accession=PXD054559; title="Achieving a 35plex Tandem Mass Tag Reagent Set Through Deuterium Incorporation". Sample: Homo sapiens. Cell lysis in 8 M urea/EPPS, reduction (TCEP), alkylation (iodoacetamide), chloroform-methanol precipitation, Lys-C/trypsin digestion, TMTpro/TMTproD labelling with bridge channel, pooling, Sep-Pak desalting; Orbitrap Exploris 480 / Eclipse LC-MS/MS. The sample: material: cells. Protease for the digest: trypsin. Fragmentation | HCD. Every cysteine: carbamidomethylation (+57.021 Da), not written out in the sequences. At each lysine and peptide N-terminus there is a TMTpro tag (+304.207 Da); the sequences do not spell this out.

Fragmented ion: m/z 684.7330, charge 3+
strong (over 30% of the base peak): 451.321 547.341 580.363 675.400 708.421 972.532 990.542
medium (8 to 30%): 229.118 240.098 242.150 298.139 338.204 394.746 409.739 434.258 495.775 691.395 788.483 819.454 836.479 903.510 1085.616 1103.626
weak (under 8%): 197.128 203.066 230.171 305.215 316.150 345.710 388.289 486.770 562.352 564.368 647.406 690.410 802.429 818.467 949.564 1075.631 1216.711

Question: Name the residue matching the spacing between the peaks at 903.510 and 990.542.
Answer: The distance between the peaks is 87.032, which fits the residue mass of serine (S), 87.032.

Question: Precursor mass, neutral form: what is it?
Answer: Taking the proton mass 1.00728 off the m/z and then multiplying by 3 gives 2051.177 Da.

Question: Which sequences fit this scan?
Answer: ELQIDSLLQQEK - 99%

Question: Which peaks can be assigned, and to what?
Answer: 203.066 (internal DS) | 229.118 (internal ID) | 242.150 (internal LQ) | 298.139 (internal IDS-H2O) | 305.215 (tag ion) | 316.150 (internal IDS) | 345.710 (y3-H2O²⁺) | 409.739 (y4-H2O²⁺) | 434.258 (b1) | 451.321 (y1) | 547.341 (b2) | 562.352 (y2-H2O) | 580.363 (y2) | 647.406 (a3) | 675.400 (b3) | 690.410 (y3-H2O) | 691.395 (y3-NH3) | 708.421 (y3) | 788.483 (b4) | 818.467 (y4-H2O) | 819.454 (y4-NH3) | 836.479 (y4) | 903.510 (b5) | 949.564 (y5) | 972.532 (b6-H2O) | 990.542 (b6) | 1075.631 (a7) | 1085.616 (b7-H2O) | 1103.626 (b7) | 1216.711 (b8)

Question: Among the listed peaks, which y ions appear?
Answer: y1, y2, y3, y4 and y5.

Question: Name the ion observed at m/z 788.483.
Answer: That's b4 at m/z 788.483, in other words the first 4 residues (ELQI), charge 1+.